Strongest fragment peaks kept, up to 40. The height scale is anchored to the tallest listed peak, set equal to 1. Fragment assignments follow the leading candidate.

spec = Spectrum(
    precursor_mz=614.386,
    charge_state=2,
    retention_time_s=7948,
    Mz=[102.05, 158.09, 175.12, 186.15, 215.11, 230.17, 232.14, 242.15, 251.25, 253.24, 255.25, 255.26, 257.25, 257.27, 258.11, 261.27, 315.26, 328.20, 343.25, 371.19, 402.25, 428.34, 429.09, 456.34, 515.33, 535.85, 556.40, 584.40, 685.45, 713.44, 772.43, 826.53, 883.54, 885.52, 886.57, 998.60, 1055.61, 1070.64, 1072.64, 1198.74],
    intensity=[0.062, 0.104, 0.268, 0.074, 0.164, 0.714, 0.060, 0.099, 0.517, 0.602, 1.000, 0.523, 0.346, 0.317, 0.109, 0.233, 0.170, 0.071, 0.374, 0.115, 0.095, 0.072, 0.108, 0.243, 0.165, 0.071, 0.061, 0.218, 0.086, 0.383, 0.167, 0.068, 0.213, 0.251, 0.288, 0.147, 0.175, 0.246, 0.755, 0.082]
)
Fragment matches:
- 175.12: y1 +R
- 232.14: y2 +G
- 402.25: y4 +GL
- 515.33: y5 +L
- 772.43: y7 +QE
- 885.52: y8 +I
- 343.25: b1 +(+229.16)-L
- 456.34: b2 +I
- 584.40: b3 +Q
- 713.44: b4 +E
- 826.53: b5 +L
- 883.54: b6 +G
- 158.09: y1-NH3
- 215.11: y2-NH3
- 328.20: y3-NH3
- 315.26: a1
- 428.34: a2
- 556.40: a3
- 685.45: a4
- 371.19: internal IQE
- 102.05: immonium E
- 230.17: whole tag
Plausible peptides:
  (+229.16)-LIQELGLGR (confident, 99%)
Modified residues: a TMT 6/10/11-plex tag on the N-terminus
Elemental formula: C52[13C]4H99N14[15N]O15
Matched intensity: 42%
Protein: ATP-binding cassette, sub-family G (WHITE), member 2a (A0A3Q2GG84)
Taxon: Cyprinodon variegatus
Neutral mass: 1226.757 Da
Residues the ladder does not order: none

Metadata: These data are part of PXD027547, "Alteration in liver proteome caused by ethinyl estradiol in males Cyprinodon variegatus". The sample derives from Cyprinodon variegatus. Recorded for this sample: run type: fraction series; material: liver; sex: male; TMT mix: 5 ethinyl estradiol 100 ng/L pools and 5 solvent control (DMSO) pools; time: 7 days exposure. The proteins had been digested by trypsin. Acquisition was done on LTQ Orbitrap Elite.